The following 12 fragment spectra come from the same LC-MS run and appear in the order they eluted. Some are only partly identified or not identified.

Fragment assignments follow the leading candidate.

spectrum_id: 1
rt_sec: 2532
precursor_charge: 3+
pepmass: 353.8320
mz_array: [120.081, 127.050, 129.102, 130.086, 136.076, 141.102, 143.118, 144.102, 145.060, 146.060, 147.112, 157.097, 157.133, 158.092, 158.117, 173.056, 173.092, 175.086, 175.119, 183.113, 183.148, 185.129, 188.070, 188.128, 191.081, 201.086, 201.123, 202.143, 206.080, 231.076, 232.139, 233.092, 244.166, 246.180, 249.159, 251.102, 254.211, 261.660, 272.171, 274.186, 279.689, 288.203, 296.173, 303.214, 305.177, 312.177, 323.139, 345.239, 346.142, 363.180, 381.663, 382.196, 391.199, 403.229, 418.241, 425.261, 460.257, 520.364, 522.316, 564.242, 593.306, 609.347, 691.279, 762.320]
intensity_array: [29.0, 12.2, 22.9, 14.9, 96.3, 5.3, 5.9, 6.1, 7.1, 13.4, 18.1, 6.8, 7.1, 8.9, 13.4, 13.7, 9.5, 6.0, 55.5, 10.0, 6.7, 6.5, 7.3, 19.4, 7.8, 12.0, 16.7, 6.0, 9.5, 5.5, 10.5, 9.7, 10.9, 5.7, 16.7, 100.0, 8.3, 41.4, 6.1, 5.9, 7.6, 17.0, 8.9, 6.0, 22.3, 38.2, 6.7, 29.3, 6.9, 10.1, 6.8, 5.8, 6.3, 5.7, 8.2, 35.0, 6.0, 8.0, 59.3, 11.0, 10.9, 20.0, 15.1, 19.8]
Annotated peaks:
m/z 175.119: y1
m/z 312.177: y2
m/z 425.261: y3
m/z 522.316: y4
m/z 261.660: y4^2+
m/z 609.347: y5
m/z 305.177: y5^2+
m/z 391.199: y7^2+
m/z 158.092: y1-NH3
m/z 296.173: y5-H2O^2+
m/z 382.196: y7-H2O^2+
m/z 251.102: a2
m/z 145.060: int GN(deam)-CO
m/z 173.056: int GN(deam)
m/z 136.076: imm. Y
Suggested sequence: DYGN(deam)SPLHR
Posterior probability: 99%
Other candidates: none found
Matched intensity: 50%
Protein's organism: Homo sapiens

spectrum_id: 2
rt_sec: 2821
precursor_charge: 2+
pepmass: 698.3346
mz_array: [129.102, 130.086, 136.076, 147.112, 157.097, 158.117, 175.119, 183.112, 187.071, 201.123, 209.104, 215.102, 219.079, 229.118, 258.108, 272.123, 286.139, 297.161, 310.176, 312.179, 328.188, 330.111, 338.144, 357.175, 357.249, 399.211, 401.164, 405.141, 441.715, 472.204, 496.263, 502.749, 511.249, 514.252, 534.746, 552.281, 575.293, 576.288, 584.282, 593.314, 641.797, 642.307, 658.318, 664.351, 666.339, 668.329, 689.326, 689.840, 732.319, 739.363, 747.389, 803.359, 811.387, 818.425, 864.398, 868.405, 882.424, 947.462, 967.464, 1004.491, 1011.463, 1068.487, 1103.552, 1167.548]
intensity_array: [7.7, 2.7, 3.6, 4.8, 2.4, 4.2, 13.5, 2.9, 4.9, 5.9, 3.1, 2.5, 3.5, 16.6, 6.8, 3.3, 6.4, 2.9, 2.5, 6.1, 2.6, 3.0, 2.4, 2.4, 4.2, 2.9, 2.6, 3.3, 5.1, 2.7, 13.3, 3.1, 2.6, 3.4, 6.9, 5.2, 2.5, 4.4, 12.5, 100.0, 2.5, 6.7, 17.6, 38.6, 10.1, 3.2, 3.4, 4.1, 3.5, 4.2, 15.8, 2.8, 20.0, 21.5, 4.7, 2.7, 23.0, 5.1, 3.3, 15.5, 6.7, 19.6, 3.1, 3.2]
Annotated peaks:
m/z 175.119: y1
m/z 312.179: y2
m/z 399.211: y3
m/z 496.263: y4
m/z 593.314: y5
m/z 664.351: y6
m/z 811.387: y7
m/z 882.424: y8
m/z 441.715: y8^2+
m/z 1011.463: y9
m/z 1068.487: y10
m/z 534.746: y10^2+
m/z 1167.548: y11
m/z 584.282: y11^2+
m/z 641.797: y12^2+
m/z 229.118: b2
m/z 328.188: b3
m/z 514.252: b5
m/z 732.319: b7
m/z 803.359: b8
m/z 576.288: y5-NH3
m/z 747.389: y7-CH4SO
m/z 818.425: y8-CH4SO
m/z 947.462: y9-CH4SO
m/z 1004.491: y10-CH4SO
m/z 502.749: y10-CH4SO^2+
m/z 1103.552: y11-CH4SO
m/z 552.281: y11-CH4SO^2+
m/z 310.176: b3-H2O
m/z 668.329: b7-CH4SO
m/z 739.363: b8-CH4SO
m/z 201.123: a2
m/z 666.339: precursor-CH4SO^2+
m/z 689.326: precursor-H2O^2+
m/z 129.102: int VG-CO
m/z 157.097: int VG
m/z 187.071: int GE
m/z 215.102: int DV
m/z 219.079: int AM(ox)
m/z 258.108: int GEA
m/z 272.123: int DVG
m/z 286.139: int VGE
m/z 357.175: int VGEA
m/z 401.164: int DVGE
m/z 405.141: int GEAM(ox)
Suggested sequence: LDVGEAM(ox)APPSHR
Posterior probability: 99%
Other candidates: none found
Matched intensity: 85%
Protein's organism: Homo sapiens

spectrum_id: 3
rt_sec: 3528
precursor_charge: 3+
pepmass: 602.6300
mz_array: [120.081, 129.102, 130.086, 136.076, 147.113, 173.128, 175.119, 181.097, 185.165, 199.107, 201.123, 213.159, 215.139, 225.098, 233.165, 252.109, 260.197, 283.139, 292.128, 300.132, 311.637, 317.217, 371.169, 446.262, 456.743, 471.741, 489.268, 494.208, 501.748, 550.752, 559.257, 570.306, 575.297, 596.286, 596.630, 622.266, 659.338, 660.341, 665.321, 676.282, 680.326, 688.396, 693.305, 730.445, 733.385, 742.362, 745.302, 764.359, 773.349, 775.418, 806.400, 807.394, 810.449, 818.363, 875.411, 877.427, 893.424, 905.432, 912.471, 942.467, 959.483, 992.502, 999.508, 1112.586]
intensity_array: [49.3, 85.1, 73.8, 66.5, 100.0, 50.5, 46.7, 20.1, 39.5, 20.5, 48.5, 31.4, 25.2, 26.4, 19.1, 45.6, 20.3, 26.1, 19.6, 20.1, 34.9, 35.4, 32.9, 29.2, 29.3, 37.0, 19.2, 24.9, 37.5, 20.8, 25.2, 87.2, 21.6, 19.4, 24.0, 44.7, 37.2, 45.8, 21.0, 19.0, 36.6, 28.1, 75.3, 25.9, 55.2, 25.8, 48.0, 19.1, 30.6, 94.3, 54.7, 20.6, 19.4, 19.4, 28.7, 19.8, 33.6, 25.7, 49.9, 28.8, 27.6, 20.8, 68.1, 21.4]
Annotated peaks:
m/z 147.113: y1
m/z 260.197: y2
m/z 317.217: y3
m/z 446.262: y4
m/z 575.297: y5
m/z 688.396: y6
m/z 775.418: y7
m/z 912.471: y8
m/z 456.743: y8^2+
m/z 999.508: y9
m/z 1112.586: y10
m/z 252.109: b2
m/z 494.208: b4
m/z 622.266: b5
m/z 311.637: b5^2+
m/z 693.305: b6
m/z 806.400: b7
m/z 893.424: b8
m/z 559.257: b10^2+
m/z 680.326: b12^2+
m/z 773.349: b14^2+
m/z 129.102: y1-H2O
m/z 130.086: y1-NH3
m/z 676.282: b6-NH3
m/z 875.411: b8-H2O
m/z 550.752: b10-NH3^2+
m/z 764.359: b14-H2O^2+
m/z 596.630: precursor-NH3^3+
m/z 173.128: int LS-CO
m/z 201.123: int LS
m/z 225.098: int SH
m/z 371.169: int NQQ
Suggested sequence: HNNQQALSHSIEEGLK selected as M+1
Posterior probability: 90%
Other candidates: none found
Matched intensity: 57%
Protein's organism: Homo sapiens

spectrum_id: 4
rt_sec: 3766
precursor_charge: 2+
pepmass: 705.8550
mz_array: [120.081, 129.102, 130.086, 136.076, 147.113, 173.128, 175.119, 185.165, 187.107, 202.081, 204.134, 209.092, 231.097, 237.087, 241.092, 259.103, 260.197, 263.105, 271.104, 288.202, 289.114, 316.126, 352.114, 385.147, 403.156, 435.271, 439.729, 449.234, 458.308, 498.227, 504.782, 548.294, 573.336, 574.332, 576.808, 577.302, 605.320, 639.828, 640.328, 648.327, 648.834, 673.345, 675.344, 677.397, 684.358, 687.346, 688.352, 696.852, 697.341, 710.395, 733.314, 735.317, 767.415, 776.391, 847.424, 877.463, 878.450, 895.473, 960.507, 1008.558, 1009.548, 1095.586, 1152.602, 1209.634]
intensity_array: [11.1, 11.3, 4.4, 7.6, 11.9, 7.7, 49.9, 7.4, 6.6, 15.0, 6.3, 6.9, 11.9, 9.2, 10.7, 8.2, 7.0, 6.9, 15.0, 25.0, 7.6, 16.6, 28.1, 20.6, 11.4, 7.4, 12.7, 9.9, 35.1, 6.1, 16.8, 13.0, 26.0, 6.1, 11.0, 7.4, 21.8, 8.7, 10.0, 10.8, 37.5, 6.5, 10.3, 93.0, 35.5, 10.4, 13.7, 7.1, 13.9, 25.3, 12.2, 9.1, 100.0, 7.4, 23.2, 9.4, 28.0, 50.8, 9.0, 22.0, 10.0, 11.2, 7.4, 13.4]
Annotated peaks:
m/z 175.119: y1
m/z 288.202: y2
m/z 458.308: y4
m/z 573.336: y5
m/z 710.395: y6
m/z 767.415: y7
m/z 895.473: y8
m/z 1008.558: y9
m/z 504.782: y9^2+
m/z 1095.586: y10
m/z 548.294: y10^2+
m/z 1152.602: y11
m/z 576.808: y11^2+
m/z 1209.634: y12
m/z 605.320: y12^2+
m/z 648.834: y13^2+
m/z 202.081: b2
m/z 259.103: b3
m/z 316.126: b4
m/z 403.156: b5
m/z 877.463: y8-H2O
m/z 878.450: y8-NH3
m/z 439.729: y8-NH3^2+
m/z 639.828: y13-H2O^2+
m/z 640.328: y13-NH3^2+
m/z 241.092: b3-H2O
m/z 385.147: b5-H2O
m/z 498.227: b6-H2O
m/z 696.852: precursor-H2O^2+
m/z 697.341: precursor-NH3^2+
m/z 289.114: int SGGS
Suggested sequence: (carb)-ASGGSLQGHDAVLR
Posterior probability: 99%
Other candidates: none found
Matched intensity: 60%
Protein's organism: Homo sapiens

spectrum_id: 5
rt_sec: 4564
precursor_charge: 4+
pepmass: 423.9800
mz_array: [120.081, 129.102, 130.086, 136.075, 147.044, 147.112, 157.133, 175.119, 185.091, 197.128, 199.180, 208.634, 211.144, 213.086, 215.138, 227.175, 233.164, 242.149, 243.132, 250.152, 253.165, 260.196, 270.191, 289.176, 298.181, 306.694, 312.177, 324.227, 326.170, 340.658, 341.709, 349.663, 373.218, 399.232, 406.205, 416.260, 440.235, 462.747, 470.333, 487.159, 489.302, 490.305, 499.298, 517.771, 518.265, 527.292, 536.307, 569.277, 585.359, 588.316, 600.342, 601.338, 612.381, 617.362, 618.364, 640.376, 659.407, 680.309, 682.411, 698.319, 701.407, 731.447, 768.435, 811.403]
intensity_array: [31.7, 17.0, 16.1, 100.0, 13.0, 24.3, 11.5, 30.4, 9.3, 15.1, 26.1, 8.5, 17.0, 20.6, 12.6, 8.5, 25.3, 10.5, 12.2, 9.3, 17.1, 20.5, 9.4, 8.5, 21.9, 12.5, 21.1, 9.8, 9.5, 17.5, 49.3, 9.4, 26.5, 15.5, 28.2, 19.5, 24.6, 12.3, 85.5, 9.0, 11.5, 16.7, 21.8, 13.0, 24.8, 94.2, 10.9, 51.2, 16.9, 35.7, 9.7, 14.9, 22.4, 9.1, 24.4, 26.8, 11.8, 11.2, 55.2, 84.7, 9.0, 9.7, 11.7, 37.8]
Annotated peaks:
m/z 175.119: y1
m/z 312.177: y2
m/z 440.235: y3
m/z 569.277: y4
m/z 698.319: y5
m/z 349.663: y5^2+
m/z 811.403: y6
m/z 406.205: y6^2+
m/z 462.747: y7^2+
m/z 270.191: b2
m/z 399.232: b3
m/z 527.292: b4
m/z 640.376: b5
m/z 768.435: b6
m/z 680.309: y5-H2O
m/z 340.658: y5-H2O^2+
m/z 517.771: y8-H2O^2+
m/z 518.265: y8-NH3^2+
m/z 253.165: b2-NH3
m/z 499.298: a4
m/z 612.381: a5
Suggested sequence: LREQLQLLEEQHR selected as M+1
Posterior probability: 55%
Other candidates: LREQLQ(deam)LLEEQHR (30%)
Protein's organism: Homo sapiens

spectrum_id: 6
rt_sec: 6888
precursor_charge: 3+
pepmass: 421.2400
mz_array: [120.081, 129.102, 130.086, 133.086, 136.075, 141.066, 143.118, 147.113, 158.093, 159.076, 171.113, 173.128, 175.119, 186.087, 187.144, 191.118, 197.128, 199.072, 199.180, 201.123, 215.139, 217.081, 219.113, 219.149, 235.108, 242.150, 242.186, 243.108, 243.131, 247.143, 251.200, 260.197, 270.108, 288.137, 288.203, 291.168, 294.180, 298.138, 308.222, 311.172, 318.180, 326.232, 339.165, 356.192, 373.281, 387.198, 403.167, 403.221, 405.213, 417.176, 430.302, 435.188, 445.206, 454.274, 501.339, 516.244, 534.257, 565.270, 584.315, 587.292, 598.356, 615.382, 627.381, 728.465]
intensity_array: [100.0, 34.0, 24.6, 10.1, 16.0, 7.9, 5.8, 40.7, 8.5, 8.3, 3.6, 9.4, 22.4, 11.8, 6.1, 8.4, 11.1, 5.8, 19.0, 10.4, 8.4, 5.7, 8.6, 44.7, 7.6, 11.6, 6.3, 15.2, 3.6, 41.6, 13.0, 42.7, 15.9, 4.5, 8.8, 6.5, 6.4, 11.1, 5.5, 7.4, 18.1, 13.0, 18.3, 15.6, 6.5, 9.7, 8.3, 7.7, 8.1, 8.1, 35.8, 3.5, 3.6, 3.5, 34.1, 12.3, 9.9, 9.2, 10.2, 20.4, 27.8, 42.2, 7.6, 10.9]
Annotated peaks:
m/z 147.113: y1
m/z 260.197: y2
m/z 373.281: y3
m/z 187.144: y3^2+
m/z 430.302: y4
m/z 501.339: y5
m/z 615.382: y6
m/z 728.465: y7
m/z 247.143: b2
m/z 318.180: b3
m/z 405.213: b4
m/z 534.257: b5
m/z 129.102: y1-H2O
m/z 130.086: y1-NH3
m/z 242.186: y2-H2O
m/z 598.356: y6-NH3
m/z 516.244: b5-H2O
m/z 219.149: a2
m/z 141.066: int AS-H2O
m/z 143.118: int GI-CO
m/z 158.093: int NA-CO
m/z 159.076: int AS
m/z 171.113: int GI
m/z 186.087: int NA
m/z 191.118: int FA-CO
m/z 199.072: int SE-H2O
m/z 217.081: int SE
m/z 219.113: int FA
m/z 242.150: int AGI
m/z 243.108: int NAG
m/z 356.192: int LNAG
m/z 435.188: int FASE
m/z 120.081: imm. F
Suggested sequence: VFASELNAGIIK
Posterior probability: 99%
Other candidates: none found
Matched intensity: 68%
Protein's organism: Homo sapiens

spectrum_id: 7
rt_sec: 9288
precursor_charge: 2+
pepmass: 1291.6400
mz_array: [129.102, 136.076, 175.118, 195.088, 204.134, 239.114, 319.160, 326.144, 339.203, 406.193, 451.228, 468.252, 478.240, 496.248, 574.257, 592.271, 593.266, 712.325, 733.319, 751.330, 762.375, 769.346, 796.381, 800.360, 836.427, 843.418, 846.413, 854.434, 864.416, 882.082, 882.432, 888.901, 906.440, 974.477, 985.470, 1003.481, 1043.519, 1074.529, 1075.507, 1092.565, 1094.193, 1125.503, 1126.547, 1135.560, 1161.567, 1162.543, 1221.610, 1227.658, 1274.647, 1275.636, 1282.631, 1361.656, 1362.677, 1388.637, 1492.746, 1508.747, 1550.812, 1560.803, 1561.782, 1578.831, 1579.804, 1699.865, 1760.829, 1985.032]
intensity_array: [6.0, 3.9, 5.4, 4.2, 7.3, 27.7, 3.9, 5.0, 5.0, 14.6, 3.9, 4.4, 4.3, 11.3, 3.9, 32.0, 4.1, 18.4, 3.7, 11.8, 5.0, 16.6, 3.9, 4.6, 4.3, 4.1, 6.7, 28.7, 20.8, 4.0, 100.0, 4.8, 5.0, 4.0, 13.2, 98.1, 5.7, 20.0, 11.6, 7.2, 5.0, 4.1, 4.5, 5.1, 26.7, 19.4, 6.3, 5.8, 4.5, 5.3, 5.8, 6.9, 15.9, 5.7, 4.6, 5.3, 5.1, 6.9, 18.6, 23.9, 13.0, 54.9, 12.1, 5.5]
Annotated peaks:
m/z 204.134: y2
m/z 319.160: y3
m/z 406.193: y4
m/z 592.271: y5
m/z 762.375: y7
m/z 906.440: y9
m/z 1003.481: y10
m/z 1074.529: y11
m/z 1161.567: y12
m/z 1274.647: y13
m/z 1361.656: y14
m/z 1699.865: y17
m/z 1043.519: y21^2+
m/z 239.114: b2
m/z 326.144: b3
m/z 496.248: b5
m/z 712.325: b7
m/z 769.346: b8
m/z 882.432: b9
m/z 1092.565: b11
m/z 1578.831: b16
m/z 129.102: y1-H2O
m/z 574.257: y5-H2O
m/z 985.470: y10-H2O
m/z 478.240: b5-H2O
m/z 751.330: b8-H2O
m/z 864.416: b9-H2O
m/z 1560.803: b16-H2O
m/z 1561.782: b16-NH3
m/z 854.434: a9
m/z 1550.812: a16
m/z 1282.631: precursor-NH3^2+
m/z 339.203: int PLQ
Suggested sequence: THSGLTDGIPLQSISAPGSGIWSDGK selected as M+1
Posterior probability: 85%
Other candidates: THSGLTDGIPLQ(deam)SISAPGSGIWSDGK (5%)
Matched intensity: 76%
Protein's organism: Homo sapiens

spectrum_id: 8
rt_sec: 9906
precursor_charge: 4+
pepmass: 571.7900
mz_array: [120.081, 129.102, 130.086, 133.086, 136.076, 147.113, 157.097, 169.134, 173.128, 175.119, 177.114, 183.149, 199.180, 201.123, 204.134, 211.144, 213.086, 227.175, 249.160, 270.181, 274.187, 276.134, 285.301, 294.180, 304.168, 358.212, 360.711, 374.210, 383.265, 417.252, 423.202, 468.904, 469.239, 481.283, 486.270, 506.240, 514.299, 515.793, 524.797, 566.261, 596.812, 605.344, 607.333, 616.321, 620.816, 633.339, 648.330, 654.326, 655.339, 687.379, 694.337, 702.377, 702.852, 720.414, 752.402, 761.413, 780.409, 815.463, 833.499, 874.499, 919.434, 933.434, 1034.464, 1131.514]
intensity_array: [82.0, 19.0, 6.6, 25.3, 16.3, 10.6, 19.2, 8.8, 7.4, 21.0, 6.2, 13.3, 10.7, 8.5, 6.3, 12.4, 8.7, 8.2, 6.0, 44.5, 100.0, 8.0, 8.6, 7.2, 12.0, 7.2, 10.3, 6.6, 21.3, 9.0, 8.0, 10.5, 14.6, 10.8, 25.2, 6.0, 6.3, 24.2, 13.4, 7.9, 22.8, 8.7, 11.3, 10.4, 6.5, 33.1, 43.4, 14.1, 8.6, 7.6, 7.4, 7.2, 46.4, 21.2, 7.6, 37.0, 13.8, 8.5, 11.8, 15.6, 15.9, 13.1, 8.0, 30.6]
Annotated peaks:
m/z 175.119: y1
m/z 274.187: y2
m/z 596.812: y10^2+
m/z 654.326: y11^2+
m/z 702.852: y12^2+
m/z 468.904: y12^3+
m/z 211.144: b2
m/z 358.212: b3
m/z 486.270: b4
m/z 633.339: b5
m/z 780.409: b6
m/z 761.413: y6-H2O
m/z 694.337: y12-NH3^2+
m/z 469.239: b4-NH3
m/z 183.149: a2
m/z 605.344: a5
m/z 213.086: int PD
m/z 276.134: int FQ
m/z 423.202: int FQF
m/z 120.081: imm. F
Suggested sequence: PLFQFFVPDALNDRHPDVR selected as M+1
Posterior probability: 85%
Other candidates: none found
Matched intensity: 46%
Protein's organism: Homo sapiens

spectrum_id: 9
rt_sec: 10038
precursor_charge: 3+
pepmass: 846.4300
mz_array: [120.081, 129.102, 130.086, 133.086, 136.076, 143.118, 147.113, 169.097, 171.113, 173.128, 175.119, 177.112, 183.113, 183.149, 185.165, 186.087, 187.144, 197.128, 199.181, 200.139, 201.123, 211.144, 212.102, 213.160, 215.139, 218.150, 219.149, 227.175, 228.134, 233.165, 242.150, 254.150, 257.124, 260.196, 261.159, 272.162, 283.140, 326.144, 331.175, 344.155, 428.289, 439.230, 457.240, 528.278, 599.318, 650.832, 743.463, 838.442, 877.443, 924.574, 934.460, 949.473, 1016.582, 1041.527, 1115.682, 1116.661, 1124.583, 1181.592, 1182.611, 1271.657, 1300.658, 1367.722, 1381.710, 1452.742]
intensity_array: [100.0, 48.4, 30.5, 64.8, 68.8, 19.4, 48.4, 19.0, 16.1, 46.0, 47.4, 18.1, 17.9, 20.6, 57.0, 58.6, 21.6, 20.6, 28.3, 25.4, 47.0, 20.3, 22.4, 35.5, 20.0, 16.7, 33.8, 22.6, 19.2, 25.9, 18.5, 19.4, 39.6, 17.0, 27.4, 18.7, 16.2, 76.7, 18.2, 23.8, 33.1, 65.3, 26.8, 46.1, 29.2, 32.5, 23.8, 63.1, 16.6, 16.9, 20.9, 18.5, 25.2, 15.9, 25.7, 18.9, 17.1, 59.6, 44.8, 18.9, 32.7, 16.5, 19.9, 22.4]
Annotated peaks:
m/z 147.113: y1
m/z 838.442: y8
m/z 1181.592: y12
m/z 1381.710: y14
m/z 1452.742: y15
m/z 186.087: b2
m/z 257.124: b3
m/z 344.155: b4
m/z 457.240: b5
m/z 528.278: b6
m/z 599.318: b7
m/z 129.102: y1-H2O
m/z 130.086: y1-NH3
m/z 949.473: y9-NH3
m/z 326.144: b4-H2O
m/z 439.230: b5-H2O
m/z 242.150: int AAV
m/z 254.150: int ASL-H2O
m/z 272.162: int ASL
Suggested sequence: (carb)-AAASLAAVSGTAAASLGSAQPTDLGAHK
Posterior probability: 90%
Other candidates: none found
Matched intensity: 36%
Protein's organism: Homo sapiens

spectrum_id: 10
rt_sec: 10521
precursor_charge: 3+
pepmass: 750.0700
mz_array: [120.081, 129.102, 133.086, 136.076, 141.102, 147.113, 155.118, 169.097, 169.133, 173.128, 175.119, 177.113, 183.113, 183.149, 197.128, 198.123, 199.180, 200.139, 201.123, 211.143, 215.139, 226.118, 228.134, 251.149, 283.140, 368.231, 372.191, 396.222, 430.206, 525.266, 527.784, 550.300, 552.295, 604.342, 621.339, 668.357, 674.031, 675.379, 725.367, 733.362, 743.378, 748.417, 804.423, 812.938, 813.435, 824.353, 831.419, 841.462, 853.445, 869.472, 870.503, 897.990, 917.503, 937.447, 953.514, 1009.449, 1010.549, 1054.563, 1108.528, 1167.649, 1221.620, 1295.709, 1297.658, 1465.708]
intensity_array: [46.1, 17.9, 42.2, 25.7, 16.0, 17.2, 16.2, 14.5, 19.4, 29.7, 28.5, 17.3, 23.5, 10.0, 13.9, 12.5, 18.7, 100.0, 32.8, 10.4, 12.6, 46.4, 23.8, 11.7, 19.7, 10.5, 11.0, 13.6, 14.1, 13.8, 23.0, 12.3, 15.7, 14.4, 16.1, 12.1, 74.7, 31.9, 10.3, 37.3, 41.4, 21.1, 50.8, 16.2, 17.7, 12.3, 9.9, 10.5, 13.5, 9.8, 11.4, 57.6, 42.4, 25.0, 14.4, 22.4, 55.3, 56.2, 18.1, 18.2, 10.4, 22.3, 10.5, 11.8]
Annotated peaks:
m/z 175.119: y1
m/z 604.342: y6
m/z 675.379: y7
m/z 804.423: y8
m/z 917.503: y9
m/z 1054.563: y10
m/z 527.784: y10^2+
m/z 1167.649: y11
m/z 1295.709: y12
m/z 748.417: y14^2+
m/z 812.938: y15^2+
m/z 869.472: y16^2+
m/z 897.990: y17^2+
m/z 1010.549: y19^2+
m/z 674.031: y19^3+
m/z 228.134: b2
m/z 953.514: y18-NH3^2+
m/z 813.435: b15-H2O^2+
m/z 200.139: a2
m/z 283.140: int PQG
m/z 396.222: int IPQG
m/z 525.266: int PQGLE
Suggested sequence: NIPQGLESIQIHLEASAASLR selected as M+1
Posterior probability: 90%
Other candidates: none found
Matched intensity: 48%
Protein's organism: Homo sapiens

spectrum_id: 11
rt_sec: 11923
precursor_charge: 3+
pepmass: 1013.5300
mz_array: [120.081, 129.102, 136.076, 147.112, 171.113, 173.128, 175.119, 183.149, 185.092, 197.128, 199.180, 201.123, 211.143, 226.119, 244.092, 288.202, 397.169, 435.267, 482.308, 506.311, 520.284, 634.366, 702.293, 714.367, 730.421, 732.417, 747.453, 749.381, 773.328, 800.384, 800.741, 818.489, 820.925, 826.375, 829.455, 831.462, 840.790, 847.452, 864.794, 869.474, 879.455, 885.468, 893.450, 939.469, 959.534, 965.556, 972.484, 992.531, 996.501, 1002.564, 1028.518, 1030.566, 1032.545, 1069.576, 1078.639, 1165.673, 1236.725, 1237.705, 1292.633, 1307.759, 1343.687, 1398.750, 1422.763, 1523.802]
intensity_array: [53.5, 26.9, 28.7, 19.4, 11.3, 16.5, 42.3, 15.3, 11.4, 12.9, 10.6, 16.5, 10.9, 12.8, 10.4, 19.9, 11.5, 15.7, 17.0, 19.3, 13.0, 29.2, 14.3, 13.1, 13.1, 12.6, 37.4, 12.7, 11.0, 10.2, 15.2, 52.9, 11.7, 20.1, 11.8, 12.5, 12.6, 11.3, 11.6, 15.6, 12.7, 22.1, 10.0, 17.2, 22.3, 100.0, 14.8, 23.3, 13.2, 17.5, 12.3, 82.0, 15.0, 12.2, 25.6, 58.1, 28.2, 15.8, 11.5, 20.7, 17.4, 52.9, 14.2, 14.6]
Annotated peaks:
m/z 175.119: y1
m/z 288.202: y2
m/z 435.267: y3
m/z 506.311: y4
m/z 634.366: y5
m/z 747.453: y6
m/z 818.489: y7
m/z 965.556: y8
m/z 1078.639: y9
m/z 1165.673: y10
m/z 1236.725: y11
m/z 1307.759: y12
m/z 1422.763: y13
m/z 1523.802: y14
m/z 520.284: b4
m/z 730.421: b6
m/z 831.462: b7
m/z 959.534: b8
m/z 1030.566: b9
m/z 1343.687: b12
m/z 996.501: y19-NH3^2+
m/z 714.367: b13-NH3^2+
m/z 749.381: b14-H2O^2+
m/z 893.450: b17-NH3^2+
m/z 972.484: b19-NH3^2+
m/z 1028.518: b20-H2O^2+
m/z 173.128: int SL-CO
m/z 183.149: int PI-CO
m/z 185.092: int PS
m/z 201.123: int SL
m/z 211.143: int PI
m/z 120.081: imm. F
m/z 136.076: imm. Y
Suggested sequence: SYLRPITQAPSETATDAASLFALQAFLR
Posterior probability: 99%
Other candidates: none found
Matched intensity: 64%
Protein's organism: Homo sapiens

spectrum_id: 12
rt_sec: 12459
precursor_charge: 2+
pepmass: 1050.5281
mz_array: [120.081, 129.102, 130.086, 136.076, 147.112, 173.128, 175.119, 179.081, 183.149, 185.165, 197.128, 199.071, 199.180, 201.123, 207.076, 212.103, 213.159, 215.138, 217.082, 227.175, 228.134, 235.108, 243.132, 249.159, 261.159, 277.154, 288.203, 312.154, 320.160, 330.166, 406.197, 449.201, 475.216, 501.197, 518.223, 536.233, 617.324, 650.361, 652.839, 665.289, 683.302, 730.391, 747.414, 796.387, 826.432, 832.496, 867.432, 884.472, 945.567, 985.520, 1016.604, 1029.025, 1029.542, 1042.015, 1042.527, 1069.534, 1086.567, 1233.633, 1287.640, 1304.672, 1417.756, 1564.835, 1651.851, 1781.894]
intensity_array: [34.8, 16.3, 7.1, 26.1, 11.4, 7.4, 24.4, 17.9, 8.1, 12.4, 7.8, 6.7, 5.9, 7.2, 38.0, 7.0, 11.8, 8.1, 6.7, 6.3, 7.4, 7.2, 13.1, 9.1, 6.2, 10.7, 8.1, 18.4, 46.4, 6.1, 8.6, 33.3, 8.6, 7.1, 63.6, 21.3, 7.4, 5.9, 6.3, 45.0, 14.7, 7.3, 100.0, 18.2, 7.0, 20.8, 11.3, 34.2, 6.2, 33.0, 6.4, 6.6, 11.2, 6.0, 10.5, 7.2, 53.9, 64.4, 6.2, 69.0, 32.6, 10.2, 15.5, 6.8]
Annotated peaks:
m/z 175.119: y1
m/z 288.203: y2
m/z 650.361: y5
m/z 747.414: y6
m/z 884.472: y7
m/z 985.520: y8
m/z 1086.567: y9
m/z 1233.633: y10
m/z 617.324: y10^2+
m/z 1304.672: y11
m/z 652.839: y11^2+
m/z 1417.756: y12
m/z 1564.835: y13
m/z 1651.851: y14
m/z 826.432: y14^2+
m/z 207.076: b1
m/z 320.160: b2
m/z 449.201: b3
m/z 536.233: b4
m/z 683.302: b5
m/z 796.387: b6
m/z 730.391: y6-NH3
m/z 1069.534: y9-NH3
m/z 1287.640: y11-NH3
m/z 518.223: b4-H2O
m/z 665.289: b5-H2O
m/z 179.081: a1
m/z 1042.015: precursor-NH3^2+
m/z 199.071: int ES-H2O
m/z 215.138: int LE-CO
m/z 217.082: int ES
m/z 235.108: int SF
m/z 243.132: int LE
m/z 261.159: int FL
m/z 312.154: int LES-H2O
m/z 330.166: int LES
m/z 120.081: imm. F
m/z 136.076: imm. Y
Suggested sequence: (carb)-YLESFLAFTTHPSQFLR
Posterior probability: 99%
Other candidates: none found
Matched intensity: 79%
Protein's organism: Homo sapiens

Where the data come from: Biological source: Homo sapiens. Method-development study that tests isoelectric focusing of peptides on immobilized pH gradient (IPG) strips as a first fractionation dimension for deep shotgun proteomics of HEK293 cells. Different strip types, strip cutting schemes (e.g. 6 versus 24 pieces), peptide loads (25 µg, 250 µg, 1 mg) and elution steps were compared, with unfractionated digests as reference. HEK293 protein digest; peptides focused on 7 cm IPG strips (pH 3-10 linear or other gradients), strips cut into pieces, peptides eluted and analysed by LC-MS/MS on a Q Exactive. Sample details: run type: fraction series; strain: HEK293; material: cells; dose: 250 µg peptide; fraction: 04. The protein sample was treated with trypsin for digestion. Fragmentation type: HCD.